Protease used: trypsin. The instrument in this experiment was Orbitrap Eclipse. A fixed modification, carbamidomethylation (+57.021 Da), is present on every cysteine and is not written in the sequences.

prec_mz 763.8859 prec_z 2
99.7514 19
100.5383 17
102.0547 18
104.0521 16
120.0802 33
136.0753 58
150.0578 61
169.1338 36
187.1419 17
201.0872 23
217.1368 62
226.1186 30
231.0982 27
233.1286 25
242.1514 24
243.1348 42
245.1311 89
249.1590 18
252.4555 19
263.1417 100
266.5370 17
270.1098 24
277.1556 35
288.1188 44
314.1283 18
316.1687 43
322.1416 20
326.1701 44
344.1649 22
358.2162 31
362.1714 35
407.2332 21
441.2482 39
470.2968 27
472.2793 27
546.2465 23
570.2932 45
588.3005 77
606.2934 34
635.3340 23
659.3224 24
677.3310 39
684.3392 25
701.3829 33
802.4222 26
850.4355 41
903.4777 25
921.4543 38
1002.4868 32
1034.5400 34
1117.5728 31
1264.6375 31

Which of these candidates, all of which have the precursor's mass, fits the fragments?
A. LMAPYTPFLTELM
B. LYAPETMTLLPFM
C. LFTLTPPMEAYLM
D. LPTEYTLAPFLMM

A, which is LMAPYTPFLTELM.

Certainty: very high
What each peak is:
E immonium: 102.0547
M immonium: 104.0521
F immonium: 120.0802
Y immonium: 136.0753
y1: 150.0578
a2: 217.1368
int TE: 231.0982
int EL: 243.1348
b2: 245.1311
y2: 263.1417
b3: 316.1687
int PYT: 362.1714
y5-H2O: 588.3005
int PYTPF: 606.2934
b6-H2O: 659.3224
b6: 677.3310
int PFLTEL: 701.3829
y7: 850.4355
b8: 921.4543
b9: 1034.5400
b10-H2O: 1117.5728